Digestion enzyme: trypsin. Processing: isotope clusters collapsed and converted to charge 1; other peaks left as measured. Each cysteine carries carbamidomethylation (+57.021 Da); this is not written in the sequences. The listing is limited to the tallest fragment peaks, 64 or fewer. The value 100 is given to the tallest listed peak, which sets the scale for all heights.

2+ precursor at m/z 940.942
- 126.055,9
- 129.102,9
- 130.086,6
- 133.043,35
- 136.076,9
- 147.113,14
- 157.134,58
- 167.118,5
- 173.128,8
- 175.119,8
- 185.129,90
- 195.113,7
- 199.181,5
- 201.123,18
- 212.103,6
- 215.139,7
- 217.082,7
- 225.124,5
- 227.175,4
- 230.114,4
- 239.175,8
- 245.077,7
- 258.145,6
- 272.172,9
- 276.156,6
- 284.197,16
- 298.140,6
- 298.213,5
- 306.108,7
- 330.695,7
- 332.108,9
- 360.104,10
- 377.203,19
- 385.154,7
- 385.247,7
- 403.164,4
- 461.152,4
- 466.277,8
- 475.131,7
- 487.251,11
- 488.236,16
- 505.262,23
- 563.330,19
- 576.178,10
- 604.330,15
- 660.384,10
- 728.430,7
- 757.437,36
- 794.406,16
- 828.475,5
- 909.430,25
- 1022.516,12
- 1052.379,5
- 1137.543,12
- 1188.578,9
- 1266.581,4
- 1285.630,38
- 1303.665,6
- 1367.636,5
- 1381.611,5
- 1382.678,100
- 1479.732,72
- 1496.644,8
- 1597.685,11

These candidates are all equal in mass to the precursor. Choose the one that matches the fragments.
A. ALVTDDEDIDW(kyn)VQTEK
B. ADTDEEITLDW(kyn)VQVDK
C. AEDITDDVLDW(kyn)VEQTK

A. How many b and y ions match? 16 for A, 1 for B and 6 for C.

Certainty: 0.90
Matched peaks: 129.10: y1-H2O; 130.09: y1-NH3; 147.11: y1; 157.13: a2; 167.12: b2-H2O; 173.13: int(VT-CO); 185.13: b2; 201.12: int(VT); 212.10: int(QT-H2O); 217.08: int(TD); 230.11: int(QT); 245.08: int(DE); 258.15: y2-H2O; 276.16: y2; 284.20: b3; 306.11: int(DW(kyn)); 332.11: int(TDD); 360.10: int(DDE); 377.20: y3; 385.25: b4; 461.15: int(TDDE); 475.13: int(DDED); 487.25: y4-H2O; 488.24: y4-NH3; 505.26: y4; 604.33: y5; 794.41: y6; 909.43: y7; 1022.52: y8; 1137.54: y9; 1266.58: y10; 1381.61: y11; 1496.64: y12; 1597.69: y13